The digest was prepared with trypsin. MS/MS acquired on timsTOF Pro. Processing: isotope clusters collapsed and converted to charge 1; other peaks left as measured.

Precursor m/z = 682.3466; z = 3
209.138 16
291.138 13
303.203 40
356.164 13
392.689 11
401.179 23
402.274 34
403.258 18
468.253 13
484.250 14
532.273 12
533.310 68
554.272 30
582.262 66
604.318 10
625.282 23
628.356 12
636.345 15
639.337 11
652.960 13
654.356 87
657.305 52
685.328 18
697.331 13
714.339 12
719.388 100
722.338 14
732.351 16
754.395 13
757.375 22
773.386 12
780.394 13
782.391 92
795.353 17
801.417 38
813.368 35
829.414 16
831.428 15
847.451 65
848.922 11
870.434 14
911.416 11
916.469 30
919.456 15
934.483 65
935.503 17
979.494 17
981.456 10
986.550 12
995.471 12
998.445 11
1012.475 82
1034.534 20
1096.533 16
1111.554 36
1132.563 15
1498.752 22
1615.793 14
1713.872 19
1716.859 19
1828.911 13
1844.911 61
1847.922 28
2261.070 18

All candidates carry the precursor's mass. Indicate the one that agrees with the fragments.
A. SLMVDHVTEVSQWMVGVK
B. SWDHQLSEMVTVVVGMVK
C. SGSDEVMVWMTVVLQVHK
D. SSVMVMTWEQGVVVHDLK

Choose A, SLMVDHVTEVSQWMVGVK.

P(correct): 99%
Peaks accounted for: y3 (303.203), y4 (402.274), y5 (533.310), y6 (719.388), a7 (754.395), b7 (782.391), b14-H2O++ (813.368), y7 (847.451), y15-NH3++ (848.922), y8-H2O (916.469), y8 (934.483), y17++ (979.494), b9 (1012.475), b10 (1111.554), y15 (1713.872), y16 (1844.911)